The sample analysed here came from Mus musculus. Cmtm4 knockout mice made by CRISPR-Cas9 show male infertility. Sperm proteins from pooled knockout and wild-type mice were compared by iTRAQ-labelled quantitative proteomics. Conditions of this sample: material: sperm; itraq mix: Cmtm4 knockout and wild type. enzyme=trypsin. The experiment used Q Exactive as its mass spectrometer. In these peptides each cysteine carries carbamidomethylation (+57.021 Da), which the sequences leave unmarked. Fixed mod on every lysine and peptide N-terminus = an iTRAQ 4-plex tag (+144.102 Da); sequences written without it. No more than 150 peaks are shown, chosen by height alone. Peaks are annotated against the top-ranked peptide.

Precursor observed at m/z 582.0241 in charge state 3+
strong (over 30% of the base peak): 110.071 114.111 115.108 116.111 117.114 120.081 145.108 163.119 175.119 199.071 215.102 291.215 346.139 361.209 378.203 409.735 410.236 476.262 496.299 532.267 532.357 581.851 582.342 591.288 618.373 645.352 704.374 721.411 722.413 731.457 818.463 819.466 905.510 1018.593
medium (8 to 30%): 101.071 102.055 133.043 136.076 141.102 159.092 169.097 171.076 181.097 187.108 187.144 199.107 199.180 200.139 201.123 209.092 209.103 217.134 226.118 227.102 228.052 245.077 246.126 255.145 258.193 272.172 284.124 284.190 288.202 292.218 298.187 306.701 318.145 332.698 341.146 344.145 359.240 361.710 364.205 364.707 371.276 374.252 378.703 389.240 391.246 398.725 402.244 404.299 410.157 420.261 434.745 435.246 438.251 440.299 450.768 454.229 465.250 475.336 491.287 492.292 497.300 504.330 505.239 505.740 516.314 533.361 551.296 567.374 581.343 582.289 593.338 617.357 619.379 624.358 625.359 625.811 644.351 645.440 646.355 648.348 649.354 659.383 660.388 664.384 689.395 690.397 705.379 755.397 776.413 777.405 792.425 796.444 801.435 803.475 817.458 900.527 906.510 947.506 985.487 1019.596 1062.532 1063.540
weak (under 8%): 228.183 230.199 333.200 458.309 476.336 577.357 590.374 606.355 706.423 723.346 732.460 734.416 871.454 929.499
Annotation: 291.215 y1 +K, 492.292 y3 +NS, 593.338 y4 +T, 706.423 y5 +L, 803.475 y6 +P, 402.244 y6++, 900.527 y7 +P, 450.768 y7++, 391.246 b2 +VF, 504.330 b3 +L, 618.373 b4 +N, 731.457 b5 +I, 689.395 y5-NH3, 590.374 a4, 120.081 immonium F, 145.108 intact tag, 114.111 reporter, 115.108 reporter, 116.111 reporter, 117.114 reporter, 292.218 y1 isotope, 619.379 b4 isotope, 732.460 b5 isotope
Possible peptides:
1. VFLNILPPLTNSK (confident)
PTMs: only the fixed ones
Error: -1.9 ppm
Matched intensity: 23%
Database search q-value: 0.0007
Protein match: GTP-binding protein 2 (Gtpbp2, Q3UJK4)
Position in protein: 387-399
Taxon: Mus musculus
Stretches of unproven order: V1-F2, N11-S12